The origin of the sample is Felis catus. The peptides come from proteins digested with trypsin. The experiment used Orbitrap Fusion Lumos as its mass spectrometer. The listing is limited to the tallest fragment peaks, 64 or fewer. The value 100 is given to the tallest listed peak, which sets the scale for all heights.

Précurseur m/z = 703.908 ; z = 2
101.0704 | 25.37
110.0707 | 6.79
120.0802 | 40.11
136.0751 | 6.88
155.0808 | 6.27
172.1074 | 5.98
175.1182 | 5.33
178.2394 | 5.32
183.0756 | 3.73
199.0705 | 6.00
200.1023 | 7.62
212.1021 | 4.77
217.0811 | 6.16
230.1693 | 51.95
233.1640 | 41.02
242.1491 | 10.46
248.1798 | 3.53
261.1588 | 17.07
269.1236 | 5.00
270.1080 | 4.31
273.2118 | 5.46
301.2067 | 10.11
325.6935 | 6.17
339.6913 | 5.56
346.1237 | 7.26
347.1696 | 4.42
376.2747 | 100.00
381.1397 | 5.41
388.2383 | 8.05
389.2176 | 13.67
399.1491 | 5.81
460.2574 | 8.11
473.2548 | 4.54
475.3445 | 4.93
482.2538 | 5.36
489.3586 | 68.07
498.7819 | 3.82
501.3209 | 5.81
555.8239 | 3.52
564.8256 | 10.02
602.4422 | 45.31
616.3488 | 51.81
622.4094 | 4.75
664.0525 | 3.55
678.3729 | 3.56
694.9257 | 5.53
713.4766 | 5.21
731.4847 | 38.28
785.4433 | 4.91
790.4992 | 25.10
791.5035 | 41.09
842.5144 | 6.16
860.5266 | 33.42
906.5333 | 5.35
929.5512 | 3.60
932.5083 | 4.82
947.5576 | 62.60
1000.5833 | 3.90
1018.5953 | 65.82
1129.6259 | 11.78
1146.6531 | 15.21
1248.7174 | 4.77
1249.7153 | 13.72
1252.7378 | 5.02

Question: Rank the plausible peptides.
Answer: FLQASEELLK(+229.16) (confident)

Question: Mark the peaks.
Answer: imm(Q) at 101.0704 | imm(F) at 120.0802 | int(QA-CO) at 172.1074 | int(SE-H2O) at 199.0705 | int(QA) at 200.1023 | int(SE) at 217.0811 | tag ion at 230.1693 | a2+ at 233.1640 | int(LQ) at 242.1491 | b2+ at 261.1588 | int(SEE) at 346.1237 | y1+ at 376.2747 | b3+ at 389.2176 | b4+ at 460.2574 | y2+ at 489.3586 | y8-H2O++ at 564.8256 | y3+ at 602.4422 | y4-H2O+ at 713.4766 | y4+ at 731.4847 | y5-H2O+ at 842.5144 | y5+ at 860.5266 | y6-H2O+ at 929.5512 | y6+ at 947.5576 | y7-H2O+ at 1000.5833 | y7+ at 1018.5953 | y8-NH3+ at 1129.6259 | y8+ at 1146.6531